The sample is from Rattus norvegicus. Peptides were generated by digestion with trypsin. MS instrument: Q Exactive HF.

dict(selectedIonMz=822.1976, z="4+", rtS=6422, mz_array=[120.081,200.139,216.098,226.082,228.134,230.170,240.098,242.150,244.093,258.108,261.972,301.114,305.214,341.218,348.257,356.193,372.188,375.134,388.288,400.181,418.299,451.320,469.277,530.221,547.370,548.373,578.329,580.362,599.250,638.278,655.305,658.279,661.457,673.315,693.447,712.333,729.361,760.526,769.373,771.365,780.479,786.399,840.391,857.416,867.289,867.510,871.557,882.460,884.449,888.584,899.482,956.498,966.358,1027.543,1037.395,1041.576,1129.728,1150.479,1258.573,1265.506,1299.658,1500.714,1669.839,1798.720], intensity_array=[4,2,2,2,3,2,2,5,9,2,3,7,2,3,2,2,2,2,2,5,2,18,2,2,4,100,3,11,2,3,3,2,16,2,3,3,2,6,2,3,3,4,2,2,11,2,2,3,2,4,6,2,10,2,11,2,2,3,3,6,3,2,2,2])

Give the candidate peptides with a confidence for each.
NEGVSSVLLGASNAEQLMENIGAIQVLPK(tmtpro)
Reliability: firm

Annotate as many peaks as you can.
548.373  y2+
451.320  y1+
661.457  y3+
244.093  b2+
301.114  b3+
760.526  y4+
899.482  b9+
242.150  int(QL)
400.181  b4+
786.399  b8+
888.584  y5+
655.305  b7-H2O+
228.134  int(NI)
882.460  b9-NH3+
341.218  int(IQV)
1299.658  b14+
372.188  a4+
258.108  int(EQ)
769.373  b8-NH3+
216.098  a2+
200.139  int(NI-CO)
673.315  b7+
1027.543  b11+
226.082  b2-H2O+
956.498  b10+
871.557  y5-NH3+
305.214  whole tag
240.098  int(EQ-H2O)
375.134  int(MEN)
1129.728  y8+
356.193  int(NIGA)
1669.839  b17+